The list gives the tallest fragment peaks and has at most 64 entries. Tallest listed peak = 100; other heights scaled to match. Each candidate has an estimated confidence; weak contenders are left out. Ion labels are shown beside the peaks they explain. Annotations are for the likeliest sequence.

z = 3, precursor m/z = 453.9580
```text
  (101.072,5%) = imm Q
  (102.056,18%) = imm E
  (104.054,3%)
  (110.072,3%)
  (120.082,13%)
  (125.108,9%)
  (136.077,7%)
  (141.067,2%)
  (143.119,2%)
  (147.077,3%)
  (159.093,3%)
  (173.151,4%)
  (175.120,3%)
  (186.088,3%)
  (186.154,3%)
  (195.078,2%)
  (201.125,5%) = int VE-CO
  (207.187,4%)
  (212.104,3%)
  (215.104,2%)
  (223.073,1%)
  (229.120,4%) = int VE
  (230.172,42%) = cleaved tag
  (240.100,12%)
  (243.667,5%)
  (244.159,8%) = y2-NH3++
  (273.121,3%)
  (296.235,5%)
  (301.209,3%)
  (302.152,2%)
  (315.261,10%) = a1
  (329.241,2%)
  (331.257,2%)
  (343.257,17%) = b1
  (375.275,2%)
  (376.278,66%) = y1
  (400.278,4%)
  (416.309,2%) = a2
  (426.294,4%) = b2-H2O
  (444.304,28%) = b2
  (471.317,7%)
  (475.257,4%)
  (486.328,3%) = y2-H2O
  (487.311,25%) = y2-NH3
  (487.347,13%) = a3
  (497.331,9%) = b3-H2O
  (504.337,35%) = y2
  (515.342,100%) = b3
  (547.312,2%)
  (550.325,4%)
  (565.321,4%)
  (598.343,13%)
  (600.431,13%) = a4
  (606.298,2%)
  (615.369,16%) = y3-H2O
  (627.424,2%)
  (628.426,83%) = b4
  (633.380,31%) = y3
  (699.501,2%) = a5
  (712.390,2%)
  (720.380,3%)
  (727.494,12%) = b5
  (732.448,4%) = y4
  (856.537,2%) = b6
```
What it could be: {"(tmt)-ITALVEQK(tmt)": 0.99}
Calculated monoisotopic mass: 1358.8539 Da
Matched intensity: 79%
Cleavages seen: 7 of 7
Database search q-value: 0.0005
Source protein: ABC transporter substrate-binding protein (ttg2D, Q0K680)
Protein positions: 60-67
Organism: Cupriavidus necator

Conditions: The sample comes from Cupriavidus necator H16. Experimental condition: strain: H16; material: cells. Digested with trypsin. Tandem mass spectra were obtained on Q Exactive. These are deconvoluted peaks, so an ion of higher charge, the precursor included, can appear at its 1+ m/z.